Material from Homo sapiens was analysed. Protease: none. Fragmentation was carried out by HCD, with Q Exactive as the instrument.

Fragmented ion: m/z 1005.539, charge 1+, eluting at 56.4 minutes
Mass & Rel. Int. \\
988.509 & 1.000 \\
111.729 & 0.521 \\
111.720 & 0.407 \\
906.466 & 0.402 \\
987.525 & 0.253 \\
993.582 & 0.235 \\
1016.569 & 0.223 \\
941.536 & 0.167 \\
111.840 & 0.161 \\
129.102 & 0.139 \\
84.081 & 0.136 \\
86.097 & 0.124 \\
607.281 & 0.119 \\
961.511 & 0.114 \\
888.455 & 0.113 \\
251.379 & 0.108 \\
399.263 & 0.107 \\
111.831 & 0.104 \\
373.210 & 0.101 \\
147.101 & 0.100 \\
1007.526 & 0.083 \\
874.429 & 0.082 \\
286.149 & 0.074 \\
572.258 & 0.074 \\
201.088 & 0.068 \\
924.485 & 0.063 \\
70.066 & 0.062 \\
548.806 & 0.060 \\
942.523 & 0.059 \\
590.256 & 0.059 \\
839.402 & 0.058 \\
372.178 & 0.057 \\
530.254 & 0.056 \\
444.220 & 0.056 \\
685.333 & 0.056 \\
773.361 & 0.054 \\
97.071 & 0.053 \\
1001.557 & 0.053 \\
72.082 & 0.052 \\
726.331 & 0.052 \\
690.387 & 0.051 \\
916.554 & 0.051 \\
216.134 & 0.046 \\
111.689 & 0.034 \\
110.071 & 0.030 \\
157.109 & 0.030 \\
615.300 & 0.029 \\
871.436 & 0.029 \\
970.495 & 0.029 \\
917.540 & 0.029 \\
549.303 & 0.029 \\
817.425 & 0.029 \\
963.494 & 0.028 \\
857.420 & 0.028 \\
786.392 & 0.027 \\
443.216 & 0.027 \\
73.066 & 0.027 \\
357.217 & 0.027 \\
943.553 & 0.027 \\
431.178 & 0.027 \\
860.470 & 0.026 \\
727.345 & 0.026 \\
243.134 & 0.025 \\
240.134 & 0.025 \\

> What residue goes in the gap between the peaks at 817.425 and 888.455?
The difference is 71.030, which corresponds to alanine (A), residue mass 71.037.

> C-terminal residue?
Valine, symbol V.

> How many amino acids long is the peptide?
9 residues in total.

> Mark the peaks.
399.263 -> y(4) | 286.149 -> b(2) | 444.220 -> b(4) | 607.281 -> b(5) | 817.425 -> b(7) | 888.455 -> b(8) | 590.256 -> b(5)-NH3 | 871.436 -> b(8)-NH3 | 987.525 -> precursor-H2O | 988.509 -> precursor-NH3 | 70.066 -> Imm-P | 72.082 -> Imm-V | 86.097 -> Imm-L/I

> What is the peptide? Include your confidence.
RETGYPLAV
Match confidence: almost certain

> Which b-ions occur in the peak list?
b2, b4, b5, b7 and b8.